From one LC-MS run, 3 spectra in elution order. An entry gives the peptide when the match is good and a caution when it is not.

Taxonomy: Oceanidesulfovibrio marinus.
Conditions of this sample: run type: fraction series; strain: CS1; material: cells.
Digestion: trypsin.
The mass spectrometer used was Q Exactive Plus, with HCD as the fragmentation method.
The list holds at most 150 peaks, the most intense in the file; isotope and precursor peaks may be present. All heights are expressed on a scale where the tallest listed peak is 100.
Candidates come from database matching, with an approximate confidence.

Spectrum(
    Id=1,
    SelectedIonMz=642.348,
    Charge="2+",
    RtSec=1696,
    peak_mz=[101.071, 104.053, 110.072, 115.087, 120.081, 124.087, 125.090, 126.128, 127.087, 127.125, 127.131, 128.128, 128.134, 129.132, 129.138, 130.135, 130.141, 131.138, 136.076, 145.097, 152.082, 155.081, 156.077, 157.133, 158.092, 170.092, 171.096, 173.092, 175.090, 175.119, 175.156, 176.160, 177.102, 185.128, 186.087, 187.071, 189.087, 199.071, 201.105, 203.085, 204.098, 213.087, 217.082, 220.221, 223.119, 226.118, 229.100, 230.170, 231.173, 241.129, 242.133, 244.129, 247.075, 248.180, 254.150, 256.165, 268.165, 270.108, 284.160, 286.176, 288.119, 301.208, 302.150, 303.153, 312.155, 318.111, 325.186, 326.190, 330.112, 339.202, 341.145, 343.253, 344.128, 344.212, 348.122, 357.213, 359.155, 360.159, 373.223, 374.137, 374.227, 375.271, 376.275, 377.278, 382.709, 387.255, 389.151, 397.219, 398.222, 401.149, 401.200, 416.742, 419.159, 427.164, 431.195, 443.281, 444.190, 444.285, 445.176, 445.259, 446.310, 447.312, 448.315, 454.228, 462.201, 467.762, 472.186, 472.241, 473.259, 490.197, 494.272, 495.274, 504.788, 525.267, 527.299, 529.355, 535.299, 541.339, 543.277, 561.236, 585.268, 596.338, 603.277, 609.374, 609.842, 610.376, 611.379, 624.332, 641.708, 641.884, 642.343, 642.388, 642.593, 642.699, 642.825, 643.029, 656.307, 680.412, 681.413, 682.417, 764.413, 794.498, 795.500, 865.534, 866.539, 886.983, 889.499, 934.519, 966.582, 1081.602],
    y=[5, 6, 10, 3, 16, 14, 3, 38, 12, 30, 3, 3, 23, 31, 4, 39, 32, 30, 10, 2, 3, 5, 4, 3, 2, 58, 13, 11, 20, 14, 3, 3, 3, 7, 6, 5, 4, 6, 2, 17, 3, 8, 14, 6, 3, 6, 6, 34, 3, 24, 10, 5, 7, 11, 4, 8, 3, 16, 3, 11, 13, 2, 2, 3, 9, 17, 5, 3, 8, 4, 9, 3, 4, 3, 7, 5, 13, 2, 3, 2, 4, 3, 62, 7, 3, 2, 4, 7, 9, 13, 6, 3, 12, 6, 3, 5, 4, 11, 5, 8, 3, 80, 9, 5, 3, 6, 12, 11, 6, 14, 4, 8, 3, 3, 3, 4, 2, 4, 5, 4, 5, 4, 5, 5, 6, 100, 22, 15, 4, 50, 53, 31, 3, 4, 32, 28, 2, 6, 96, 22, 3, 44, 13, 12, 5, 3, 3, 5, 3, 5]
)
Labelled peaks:
376.275 y1
447.312 y2
610.376 y3
681.413 y4
794.498 y5
865.534 y6
966.582 y7
1081.602 y8
203.085 b2
318.111 b3
419.159 b4
490.197 b5
603.277 b6
401.149 b4-H2O
472.186 b5-H2O
585.268 b6-H2O
656.307 b7-H2O
175.090 a2
462.201 a5
642.343 prec 2+
145.097 int. TA-CO
155.081 int. TA-H2O
157.133 int. AL-CO
173.092 int. TA
185.128 int. AL
189.087 int. DT-CO
199.071 int. DT-H2O
217.082 int. DT
247.075 int. MD
256.165 int. ALA
268.165 int. TAL-H2O
270.108 int. DTA-H2O
286.176 int. TAL
288.119 int. DTA
330.112 int. MDT-H2O
348.122 int. MDT
357.213 int. TALA
401.200 int. DTAL
104.053 Imm-M
136.076 Imm-Y
230.170 tag ion
126.128 tag reporter
127.125 tag reporter
127.131 tag reporter
128.128 tag reporter
128.134 tag reporter
129.132 tag reporter
129.138 tag reporter
130.135 tag reporter
130.141 tag reporter
131.138 tag reporter
231.173 tag ion iso1
377.278 y1 iso1
448.315 y2 iso1
611.379 y3 iso1
682.417 y4 iso1
795.500 y5 iso1
866.539 y6 iso1
First choice: AMDTALAYAK[TMT6plex]
Conf.: 99%
Calculated monoisotopic mass: 1282.6794 Da
Backbone bonds with an ion: 8 of 9

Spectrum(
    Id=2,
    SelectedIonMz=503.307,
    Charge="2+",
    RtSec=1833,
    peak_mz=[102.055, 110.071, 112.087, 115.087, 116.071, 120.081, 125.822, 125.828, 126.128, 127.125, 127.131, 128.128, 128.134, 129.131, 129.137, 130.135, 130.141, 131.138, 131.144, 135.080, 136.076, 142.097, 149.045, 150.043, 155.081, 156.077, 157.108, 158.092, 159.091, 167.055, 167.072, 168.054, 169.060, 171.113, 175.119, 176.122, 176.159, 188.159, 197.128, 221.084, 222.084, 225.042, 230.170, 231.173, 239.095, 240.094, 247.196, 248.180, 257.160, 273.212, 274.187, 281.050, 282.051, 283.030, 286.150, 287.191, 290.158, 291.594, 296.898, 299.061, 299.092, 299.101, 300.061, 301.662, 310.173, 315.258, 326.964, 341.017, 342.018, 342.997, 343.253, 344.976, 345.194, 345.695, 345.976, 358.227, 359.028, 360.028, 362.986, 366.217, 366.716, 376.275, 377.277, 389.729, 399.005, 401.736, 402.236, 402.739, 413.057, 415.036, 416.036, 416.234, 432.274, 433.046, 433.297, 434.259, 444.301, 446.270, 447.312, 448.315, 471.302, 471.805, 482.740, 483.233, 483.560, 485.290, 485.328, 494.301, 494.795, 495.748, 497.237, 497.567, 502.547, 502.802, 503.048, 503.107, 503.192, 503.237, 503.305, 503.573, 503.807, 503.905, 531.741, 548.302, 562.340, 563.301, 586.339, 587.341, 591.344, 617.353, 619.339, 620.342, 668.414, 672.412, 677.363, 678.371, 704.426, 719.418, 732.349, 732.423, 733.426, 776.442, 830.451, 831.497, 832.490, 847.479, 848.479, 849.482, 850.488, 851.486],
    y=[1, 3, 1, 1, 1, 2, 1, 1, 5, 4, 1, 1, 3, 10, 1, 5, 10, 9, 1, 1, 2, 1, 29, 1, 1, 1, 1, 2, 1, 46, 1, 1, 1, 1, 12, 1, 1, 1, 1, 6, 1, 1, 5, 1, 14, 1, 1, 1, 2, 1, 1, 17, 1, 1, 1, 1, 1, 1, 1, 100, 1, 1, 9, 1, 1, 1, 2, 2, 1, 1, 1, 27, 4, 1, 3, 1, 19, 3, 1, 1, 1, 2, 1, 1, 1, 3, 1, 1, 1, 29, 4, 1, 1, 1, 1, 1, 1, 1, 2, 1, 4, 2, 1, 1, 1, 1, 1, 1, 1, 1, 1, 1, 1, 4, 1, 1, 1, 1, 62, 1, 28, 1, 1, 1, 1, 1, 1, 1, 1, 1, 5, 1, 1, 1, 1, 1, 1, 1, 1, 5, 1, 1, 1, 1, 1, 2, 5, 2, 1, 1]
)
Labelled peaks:
175.119 y1
274.187 y2
719.418 y6
287.191 b1
434.259 b2
548.302 b3
619.339 b4
732.423 b5
831.497 b6
157.108 y1-H2O
158.092 y1-NH3
257.160 y2-NH3
591.344 a4
704.426 a5
494.301 prec-H2O 2+
494.795 prec-NH3 2+
503.305 prec 2+
112.087 Imm-R-NH3
120.081 Imm-F
230.170 tag ion
126.128 tag reporter
127.125 tag reporter
127.131 tag reporter
128.128 tag reporter
128.134 tag reporter
129.131 tag reporter
129.137 tag reporter
130.135 tag reporter
130.141 tag reporter
131.138 tag reporter
131.144 tag reporter
176.122 y1 iso1
231.173 tag ion iso1
503.807 prec 2+ iso1
620.342 b4 iso1
733.426 b5 iso1
First choice: [TMT6plex]-GFNALVR
Conf.: 65%

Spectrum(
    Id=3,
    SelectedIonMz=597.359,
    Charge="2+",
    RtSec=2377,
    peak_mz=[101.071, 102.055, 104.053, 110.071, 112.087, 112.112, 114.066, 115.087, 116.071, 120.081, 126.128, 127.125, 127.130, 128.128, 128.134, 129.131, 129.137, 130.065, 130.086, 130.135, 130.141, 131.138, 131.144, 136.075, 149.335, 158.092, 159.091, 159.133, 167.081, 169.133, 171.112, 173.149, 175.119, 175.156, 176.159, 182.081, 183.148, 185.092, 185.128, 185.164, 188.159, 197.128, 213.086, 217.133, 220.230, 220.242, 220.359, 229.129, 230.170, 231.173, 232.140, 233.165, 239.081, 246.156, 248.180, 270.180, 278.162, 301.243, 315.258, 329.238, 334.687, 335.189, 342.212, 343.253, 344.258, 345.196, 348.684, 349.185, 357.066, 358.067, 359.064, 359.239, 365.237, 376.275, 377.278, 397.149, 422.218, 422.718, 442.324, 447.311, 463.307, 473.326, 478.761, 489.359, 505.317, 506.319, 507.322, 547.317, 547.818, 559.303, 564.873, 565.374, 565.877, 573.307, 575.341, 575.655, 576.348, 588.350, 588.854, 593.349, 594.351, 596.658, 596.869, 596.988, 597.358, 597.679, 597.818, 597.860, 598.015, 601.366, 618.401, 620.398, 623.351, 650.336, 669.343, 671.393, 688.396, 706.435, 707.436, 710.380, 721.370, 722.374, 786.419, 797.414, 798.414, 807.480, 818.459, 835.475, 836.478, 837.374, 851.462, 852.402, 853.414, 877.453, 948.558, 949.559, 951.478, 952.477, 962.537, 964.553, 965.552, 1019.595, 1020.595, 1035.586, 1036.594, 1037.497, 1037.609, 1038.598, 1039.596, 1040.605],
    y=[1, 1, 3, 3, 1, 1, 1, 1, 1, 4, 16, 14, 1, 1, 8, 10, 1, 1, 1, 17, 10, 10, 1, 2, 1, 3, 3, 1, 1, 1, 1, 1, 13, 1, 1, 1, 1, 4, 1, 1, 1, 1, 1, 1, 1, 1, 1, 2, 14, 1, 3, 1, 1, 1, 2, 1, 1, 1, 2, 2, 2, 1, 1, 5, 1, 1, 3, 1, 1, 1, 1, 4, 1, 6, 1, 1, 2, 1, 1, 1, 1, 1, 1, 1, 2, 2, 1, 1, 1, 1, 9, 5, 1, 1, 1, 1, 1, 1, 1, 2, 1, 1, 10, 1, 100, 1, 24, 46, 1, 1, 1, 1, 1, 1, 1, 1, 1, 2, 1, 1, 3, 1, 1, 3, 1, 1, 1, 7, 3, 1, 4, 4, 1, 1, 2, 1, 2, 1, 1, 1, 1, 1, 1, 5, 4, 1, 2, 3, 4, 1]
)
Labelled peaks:
175.119 y1
246.156 y2
359.239 y3
601.366 y5
688.396 y6
851.462 y7
343.253 b1
593.349 b3
706.435 b4
835.475 b5
948.558 b6
1019.595 b7
158.092 y1-NH3
229.129 y2-NH3
342.212 y3-NH3
575.341 b3-H2O
315.258 a1
807.480 a5
588.350 prec-H2O 2+
597.358 prec 2+
102.055 Imm-E
112.087 Imm-R-NH3
136.075 Imm-Y
230.170 tag ion
126.128 tag reporter
127.125 tag reporter
127.130 tag reporter
128.128 tag reporter
128.134 tag reporter
129.131 tag reporter
129.137 tag reporter
130.135 tag reporter
130.141 tag reporter
131.138 tag reporter
131.144 tag reporter
231.173 tag ion iso1
344.258 b1 iso1
588.854 prec-H2O 2+ iso1
594.351 b3 iso1
597.860 prec 2+ iso1
707.436 b4 iso1
836.478 b5 iso1
949.559 b6 iso1
1020.595 b7 iso1
First choice: [TMT6plex]-LYSLEIAR
Conf.: 99%
Calculated monoisotopic mass: 1192.7019 Da
Backbone bonds with an ion: 7 of 7
Specificity: one end was not made by the enzyme